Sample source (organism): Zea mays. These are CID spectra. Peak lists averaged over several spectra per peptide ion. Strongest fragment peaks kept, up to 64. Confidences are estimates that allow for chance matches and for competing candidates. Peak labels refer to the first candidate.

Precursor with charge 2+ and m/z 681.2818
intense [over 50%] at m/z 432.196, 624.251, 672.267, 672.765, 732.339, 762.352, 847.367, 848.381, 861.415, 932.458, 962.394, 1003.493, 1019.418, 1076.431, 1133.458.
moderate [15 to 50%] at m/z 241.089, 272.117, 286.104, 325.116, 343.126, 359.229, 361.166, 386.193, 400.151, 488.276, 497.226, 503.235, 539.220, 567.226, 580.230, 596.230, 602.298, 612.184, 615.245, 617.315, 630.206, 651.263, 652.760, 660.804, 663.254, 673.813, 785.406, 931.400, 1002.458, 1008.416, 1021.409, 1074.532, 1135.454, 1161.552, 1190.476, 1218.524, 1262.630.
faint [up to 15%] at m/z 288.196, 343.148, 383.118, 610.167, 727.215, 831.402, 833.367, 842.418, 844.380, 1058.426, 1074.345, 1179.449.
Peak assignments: {"286.104": "b5+", "288.196": "y2+", "325.116": "b6-H2O+", "343.126": "b6+", "359.229": "y3+", "400.151": "b7+", "488.276": "y4+", "567.226": "y11++", "612.184": "b9-H2O+", "615.245": "y13-H2O++", "617.315": "y5+", "624.251": "y13++", "630.206": "b9+", "652.760": "y14++", "672.267": "precursor-H2O++", "672.765": "precursor-NH3++", "727.215": "b10-H2O+", "732.339": "y6+", "847.367": "y7+", "848.381": "y7+ M+1", "962.394": "y8+", "1019.418": "y9+", "1058.426": "y10-H2O+", "1074.345": "b13+", "1076.431": "y10+", "1133.458": "y11+", "1190.476": "y12+"}
Possible identities:
1. GGGGGGGDDDEEALR (confidence 0.99)
Mods: none | Elemental formula: C51H80N18O26 | Theoretical neutral mass: 1360.5491 Da | Cleavages seen: 13 of 14 | Order not fixed by the main ion series: L14-R15